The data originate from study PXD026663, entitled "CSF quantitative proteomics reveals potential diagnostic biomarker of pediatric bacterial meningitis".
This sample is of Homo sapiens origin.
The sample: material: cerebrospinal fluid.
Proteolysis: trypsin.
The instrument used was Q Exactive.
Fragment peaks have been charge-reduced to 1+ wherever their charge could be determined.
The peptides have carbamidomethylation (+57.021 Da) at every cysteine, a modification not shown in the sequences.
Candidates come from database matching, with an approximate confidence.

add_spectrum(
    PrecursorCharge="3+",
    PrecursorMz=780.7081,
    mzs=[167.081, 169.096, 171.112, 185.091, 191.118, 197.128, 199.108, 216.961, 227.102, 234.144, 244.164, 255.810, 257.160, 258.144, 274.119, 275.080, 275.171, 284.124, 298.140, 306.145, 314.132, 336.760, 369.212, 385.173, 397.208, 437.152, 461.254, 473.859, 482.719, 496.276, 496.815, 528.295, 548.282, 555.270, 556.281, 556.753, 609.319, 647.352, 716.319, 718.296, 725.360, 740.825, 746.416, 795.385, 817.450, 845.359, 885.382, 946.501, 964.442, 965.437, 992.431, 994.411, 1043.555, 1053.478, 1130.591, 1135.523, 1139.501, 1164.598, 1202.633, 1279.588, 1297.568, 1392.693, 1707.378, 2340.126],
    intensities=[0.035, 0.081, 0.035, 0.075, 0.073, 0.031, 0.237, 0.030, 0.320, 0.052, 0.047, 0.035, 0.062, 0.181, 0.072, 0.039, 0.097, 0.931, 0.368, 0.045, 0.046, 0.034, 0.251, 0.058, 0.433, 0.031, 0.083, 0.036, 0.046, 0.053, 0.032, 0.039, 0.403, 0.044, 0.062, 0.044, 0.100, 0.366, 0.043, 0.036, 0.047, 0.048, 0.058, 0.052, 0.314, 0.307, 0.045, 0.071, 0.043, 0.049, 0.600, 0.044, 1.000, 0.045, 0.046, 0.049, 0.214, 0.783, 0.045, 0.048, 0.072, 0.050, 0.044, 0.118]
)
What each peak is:
- 275.171: y2 +QK
- 461.254: y3 +W
- 548.282: y4 +S
- 647.352: y5 +V
- 746.416: y6 +V
- 817.450: y7 +A
- 946.501: y8 +E
- 1043.555: y9 +P
- 1130.591: y10 +S
- 306.145: b3 +SAF
- 716.319: b6 +LHC
- 845.359: b7 +E
- 992.431: b8 +F
- 1139.501: b9 +F
- 1297.568: b11 +AS
- 257.160: y2-H2O
- 258.144: y2-NH3
- 2340.126: precursor
- 167.081: int(SP-H2O)
- 171.112: int(AV)
- 185.091: int(SP)
- 199.108: int(PE-CO)
- 227.102: int(PE)
- 274.119: int(SW)
- 298.140: int(PEA)
- 385.173: int(ASPE)
- 397.208: int(PEAV)
- 437.152: int(CEF)
- 496.276: int(PEAVV)
Match: SAFLHCEFFASPEAVVSWQK (0.99)
Elemental formula: C109H154N26O30S; Monoisotopic mass: 2339.1045 Da; Share of listed intensity explained: 62%; Bond coverage: 14 of 19; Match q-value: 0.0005; From protein: Neural cell adhesion molecule L1-like protein (CHL1, O00533); Position in protein: 440-459; Observed mass: 2339.102 Da; Residues the ladder does not order: S1-F3, L4-C6, Q19-K20